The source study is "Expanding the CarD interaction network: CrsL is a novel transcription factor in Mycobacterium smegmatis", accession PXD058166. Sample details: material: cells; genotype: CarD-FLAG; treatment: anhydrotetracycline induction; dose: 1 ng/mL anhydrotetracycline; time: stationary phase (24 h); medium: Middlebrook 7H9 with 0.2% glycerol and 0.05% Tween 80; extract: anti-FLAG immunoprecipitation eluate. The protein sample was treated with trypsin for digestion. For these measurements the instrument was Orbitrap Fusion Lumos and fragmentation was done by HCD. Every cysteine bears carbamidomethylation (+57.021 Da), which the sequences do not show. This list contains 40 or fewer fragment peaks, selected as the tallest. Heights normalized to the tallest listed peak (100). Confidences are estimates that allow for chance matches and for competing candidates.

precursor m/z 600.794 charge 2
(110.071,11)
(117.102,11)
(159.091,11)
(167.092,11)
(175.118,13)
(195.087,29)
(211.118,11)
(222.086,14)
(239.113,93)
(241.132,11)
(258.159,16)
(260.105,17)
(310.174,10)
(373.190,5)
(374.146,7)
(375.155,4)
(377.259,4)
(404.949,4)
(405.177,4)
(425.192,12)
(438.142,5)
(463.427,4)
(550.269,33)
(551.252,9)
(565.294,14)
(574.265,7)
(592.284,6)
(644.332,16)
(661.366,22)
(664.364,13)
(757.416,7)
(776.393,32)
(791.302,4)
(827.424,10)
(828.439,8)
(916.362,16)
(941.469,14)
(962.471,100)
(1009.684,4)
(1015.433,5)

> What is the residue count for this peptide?
Its length is 9 residues.

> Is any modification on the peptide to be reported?
No, none.

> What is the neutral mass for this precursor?
The expression (m/z − 1.00728) × 2 evaluates to 1199.573 Da.

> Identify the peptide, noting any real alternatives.
THWDMLLER
Confidence in the match: 0.99

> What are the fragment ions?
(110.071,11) H immonium
(117.102,11) ?
(159.091,11) W immonium
(167.092,11) ?
(175.118,13) y1
(195.087,29) ?
(211.118,11) a2
(222.086,14) ?
(239.113,93) b2
(241.132,11) ?
(258.159,16) ?
(260.105,17) ?
(310.174,10) ?
(373.190,5) ?
(374.146,7) ?
(375.155,4) ?
(377.259,4) ?
(404.949,4) ?
(405.177,4) ?
(425.192,12) b3
(438.142,5) ?
(463.427,4) ?
(550.269,33) y8(2+)
(551.252,9) ?
(565.294,14) ?
(574.265,7) ?
(592.284,6) prec-NH3(2+)
(644.332,16) ?
(661.366,22) y5
(664.364,13) ?
(757.416,7) ?
(776.393,32) y6
(791.302,4) ?
(827.424,10) ?
(828.439,8) ?
(916.362,16) ?
(941.469,14) ?
(962.471,100) y7
(1009.684,4) ?
(1015.433,5) ?

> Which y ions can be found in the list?
y1, y5, y6, y7 and y8.

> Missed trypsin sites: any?
None.

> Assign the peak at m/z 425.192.
m/z 425.192 corresponds to b3, i.e. the first 3 residues (THW), charge 1+.